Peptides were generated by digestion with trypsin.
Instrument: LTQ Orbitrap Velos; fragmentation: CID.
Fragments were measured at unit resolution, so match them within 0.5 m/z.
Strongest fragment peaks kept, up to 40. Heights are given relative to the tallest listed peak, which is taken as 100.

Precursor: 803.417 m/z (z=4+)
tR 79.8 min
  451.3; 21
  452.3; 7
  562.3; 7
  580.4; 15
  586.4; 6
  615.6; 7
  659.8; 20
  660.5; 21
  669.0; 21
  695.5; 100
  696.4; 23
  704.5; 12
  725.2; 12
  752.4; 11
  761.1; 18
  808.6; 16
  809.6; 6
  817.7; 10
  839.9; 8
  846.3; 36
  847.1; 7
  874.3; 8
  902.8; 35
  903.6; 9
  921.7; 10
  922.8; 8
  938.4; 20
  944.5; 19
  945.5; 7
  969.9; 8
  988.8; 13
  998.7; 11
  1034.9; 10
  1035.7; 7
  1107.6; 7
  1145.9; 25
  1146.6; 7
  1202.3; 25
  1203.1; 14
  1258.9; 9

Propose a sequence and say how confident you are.
[iTRAQ8plex]-M[Oxidation]FSEEYQTALLENYHLILDEK[iTRAQ8plex] [high, 99%]

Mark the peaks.
451.3: y1, 562.3: y2-H2O, 580.4: y2, 586.4: y7²⁺, 659.8: y14³⁺, 669.0: b8²⁺, 695.5: y3, 696.4: y3 iso1, 704.5: b9²⁺, 725.2: y9²⁺, 761.1: b10²⁺, 808.6: y4, 809.6: y4 iso1, 817.7: b11²⁺, 846.3: y11²⁺, 902.8: y12²⁺, 921.7: y5, 938.4: y13²⁺, 944.5: b5, 945.5: b5 iso1, 988.8: y14²⁺, 1034.9: y6, 1035.7: y6 iso1, 1107.6: b6, 1145.9: b16²⁺, 1202.3: b17²⁺, 1258.9: b18²⁺